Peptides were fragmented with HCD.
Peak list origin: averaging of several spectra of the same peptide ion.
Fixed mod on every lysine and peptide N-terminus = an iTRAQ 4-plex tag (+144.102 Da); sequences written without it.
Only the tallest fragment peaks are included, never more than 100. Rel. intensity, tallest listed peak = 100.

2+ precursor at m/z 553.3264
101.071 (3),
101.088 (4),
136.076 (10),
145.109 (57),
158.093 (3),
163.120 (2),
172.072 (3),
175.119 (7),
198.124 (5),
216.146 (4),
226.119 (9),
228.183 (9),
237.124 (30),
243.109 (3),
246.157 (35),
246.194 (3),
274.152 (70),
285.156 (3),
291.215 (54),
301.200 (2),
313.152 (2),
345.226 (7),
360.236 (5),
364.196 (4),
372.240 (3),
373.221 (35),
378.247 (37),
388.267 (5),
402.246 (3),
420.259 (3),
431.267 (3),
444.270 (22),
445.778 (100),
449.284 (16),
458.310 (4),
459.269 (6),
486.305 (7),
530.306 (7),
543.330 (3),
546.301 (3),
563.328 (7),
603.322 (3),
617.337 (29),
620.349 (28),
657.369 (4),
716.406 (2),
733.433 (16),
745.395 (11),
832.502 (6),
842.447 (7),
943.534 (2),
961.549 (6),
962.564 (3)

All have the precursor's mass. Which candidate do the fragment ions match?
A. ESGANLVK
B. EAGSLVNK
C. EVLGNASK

Answer: C
Series b and y, matched ions: 3 for A, 3 for B and 12 for C.

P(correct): 0.99
Peak assignments: {"274.15": "b1", "145.11": "intact tag", "291.22": "y1", "378.25": "y2", "373.22": "b2", "246.16": "a1", "620.35": "y5", "449.28": "y3", "733.43": "y6", "486.31": "b3", "345.23": "a2", "563.33": "y4", "832.50": "y7", "360.24": "y2-H2O", "657.37": "b5", "458.31": "a3", "603.32": "y5-NH3", "543.33": "b4", "546.30": "y4-NH3", "285.16": "int(LGN)", "431.27": "y3-H2O", "243.11": "int(GNA)", "172.07": "int(GN)", "716.41": "y6-NH3"}